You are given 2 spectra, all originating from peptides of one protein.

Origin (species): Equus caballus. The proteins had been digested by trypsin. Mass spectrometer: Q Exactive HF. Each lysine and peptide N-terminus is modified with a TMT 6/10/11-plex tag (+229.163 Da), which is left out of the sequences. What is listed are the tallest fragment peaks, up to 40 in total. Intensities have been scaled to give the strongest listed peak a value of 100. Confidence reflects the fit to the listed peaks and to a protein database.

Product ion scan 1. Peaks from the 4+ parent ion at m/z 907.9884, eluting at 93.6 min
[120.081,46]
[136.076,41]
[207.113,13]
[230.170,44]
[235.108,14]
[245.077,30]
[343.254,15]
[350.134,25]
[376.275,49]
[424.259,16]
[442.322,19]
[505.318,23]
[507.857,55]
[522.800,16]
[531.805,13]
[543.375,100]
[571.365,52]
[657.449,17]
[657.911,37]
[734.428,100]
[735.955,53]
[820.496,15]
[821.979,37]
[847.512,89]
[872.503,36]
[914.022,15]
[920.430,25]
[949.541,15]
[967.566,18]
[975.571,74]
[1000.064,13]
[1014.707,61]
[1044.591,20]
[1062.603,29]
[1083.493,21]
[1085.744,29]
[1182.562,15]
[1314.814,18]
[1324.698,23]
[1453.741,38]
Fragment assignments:
ion	m/z
y1	376.275
y5	1014.707
y5 2+	507.857
y6	1085.744
y6 2+	543.375
y8	1314.814
y8 2+	657.911
y10 2+	735.955
y12 2+	821.979
y13 2+	872.503
b1	343.254
b2	442.322
b3	571.365
b4	734.428
b5	847.512
b6	975.571
b7	1062.603
b9	1324.698
b10	1453.741
b7-H2O	1044.591
internal-SF-CO	207.113
internal-SF	235.108
internal-DE	245.077
internal-SFD	350.134
imm. F	120.081
imm. Y	136.076
intact tag	230.170
Sequence: IVEYLQSFDEITAM[+15.9949]TGDGVNDAPALKK
Certainty: firm, 99%

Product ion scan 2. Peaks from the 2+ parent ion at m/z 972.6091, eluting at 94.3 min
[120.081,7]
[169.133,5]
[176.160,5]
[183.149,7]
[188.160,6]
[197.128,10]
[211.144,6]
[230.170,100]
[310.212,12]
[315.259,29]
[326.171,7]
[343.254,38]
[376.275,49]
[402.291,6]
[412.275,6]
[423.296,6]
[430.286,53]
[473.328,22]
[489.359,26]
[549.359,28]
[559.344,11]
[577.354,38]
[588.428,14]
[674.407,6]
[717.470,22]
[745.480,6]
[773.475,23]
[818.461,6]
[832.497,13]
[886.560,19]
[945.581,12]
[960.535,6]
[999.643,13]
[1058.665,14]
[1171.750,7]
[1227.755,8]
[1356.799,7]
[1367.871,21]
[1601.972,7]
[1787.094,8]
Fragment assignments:
ion	m/z
y1	376.275
y2	489.359
y3	588.428
y4	717.470
y5	832.497
y6	945.581
y7	1058.665
y8	1171.750
y10	1367.871
y12	1601.972
b1	343.254
b2	430.286
b3	577.354
b4	674.407
b5	773.475
b6	886.560
b7	999.643
b9	1227.755
b10	1356.799
b2-H2O	412.275
b3-H2O	559.344
a1	315.259
a2	402.291
a3	549.359
a5	745.480
internal-PV-CO	169.133
internal-PV	197.128
internal-PVI	310.212
internal-PVIL	423.296
imm. F	120.081
intact tag	230.170
Sequence: ISFPVILLDEVLK
Certainty: firm, 99%

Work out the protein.
Calcium-transporting ATPase (ATP2A1, A0A5F5PZQ9).

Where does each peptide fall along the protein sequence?
IVEYLQSFDEITAMTGDGVNDAPALKK (686-712), ISFPVILLDEVLK (972-984).

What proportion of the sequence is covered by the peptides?
Residues covered: 40; residues in the protein: 1000; coverage: 4%.